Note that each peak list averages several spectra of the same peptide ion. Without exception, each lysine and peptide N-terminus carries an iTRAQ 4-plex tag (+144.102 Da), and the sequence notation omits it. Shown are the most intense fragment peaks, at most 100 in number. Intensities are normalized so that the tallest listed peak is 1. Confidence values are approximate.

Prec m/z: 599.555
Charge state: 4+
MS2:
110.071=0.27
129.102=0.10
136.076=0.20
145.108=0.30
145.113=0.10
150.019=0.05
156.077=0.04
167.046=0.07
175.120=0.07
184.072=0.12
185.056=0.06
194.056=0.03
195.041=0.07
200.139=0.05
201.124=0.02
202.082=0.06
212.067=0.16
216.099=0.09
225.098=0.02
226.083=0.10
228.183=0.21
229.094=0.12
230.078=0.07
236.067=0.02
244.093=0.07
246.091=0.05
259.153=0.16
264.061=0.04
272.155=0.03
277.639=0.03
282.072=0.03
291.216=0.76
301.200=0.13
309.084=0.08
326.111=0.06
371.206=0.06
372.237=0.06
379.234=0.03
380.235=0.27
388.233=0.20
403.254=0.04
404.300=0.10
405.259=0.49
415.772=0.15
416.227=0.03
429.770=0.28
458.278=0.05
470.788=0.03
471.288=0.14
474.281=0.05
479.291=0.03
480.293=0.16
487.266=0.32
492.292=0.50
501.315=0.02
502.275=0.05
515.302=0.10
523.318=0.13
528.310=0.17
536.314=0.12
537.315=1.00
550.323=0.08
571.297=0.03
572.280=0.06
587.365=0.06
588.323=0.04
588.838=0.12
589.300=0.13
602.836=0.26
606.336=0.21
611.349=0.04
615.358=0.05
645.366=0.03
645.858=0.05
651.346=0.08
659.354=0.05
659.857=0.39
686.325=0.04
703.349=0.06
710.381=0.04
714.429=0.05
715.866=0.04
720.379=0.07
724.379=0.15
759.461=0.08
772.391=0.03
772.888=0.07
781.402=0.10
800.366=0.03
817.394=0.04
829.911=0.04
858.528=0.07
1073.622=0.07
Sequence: NLDKVTNMNENNNNSNK (99%)
PTMs: only the fixed ones | Calculated monoisotopic mass: 2394.1923 Da | Explained intensity: 67% | Cleavages seen: 16 of 16
Marked peaks: intact tag = 145.11; int. NS-H2O = 184.07; int. VT = 201.12; int. NS = 202.08; int. TN = 216.10; int. NE-H2O = 226.08; int. NN = 229.09; int. NE = 244.09; int. NM = 246.09; b1 = 259.15; y1 = 291.22; b2 = 372.24; b4^2+ = 380.24; y2-NH3 = 388.23; y2 = 405.26; b5^2+ = 429.77; b6-H2O^2+ = 471.29; y3-H2O = 474.28; b6^2+ = 480.29; b3 = 487.27; y3 = 492.29; int. LDK = 501.32; b7-H2O^2+ = 528.31; b7^2+ = 537.32; int. KVTN = 587.37; y4-H2O = 588.32; b8^2+ = 602.84; y4 = 606.34; b9-NH3^2+ = 651.35; b9^2+ = 659.86; y5-NH3 = 703.35; b10-NH3^2+ = 715.87; y5 = 720.38; b10^2+ = 724.38; b4 = 759.46; b11-H2O^2+ = 772.39; b11-NH3^2+ = 772.89; b11^2+ = 781.40; y6-NH3 = 817.39; b12-NH3^2+ = 829.91; b5 = 858.53; b7 = 1073.62

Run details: The sample was taken from Plasmodium falciparum. Fragmentation: HCD.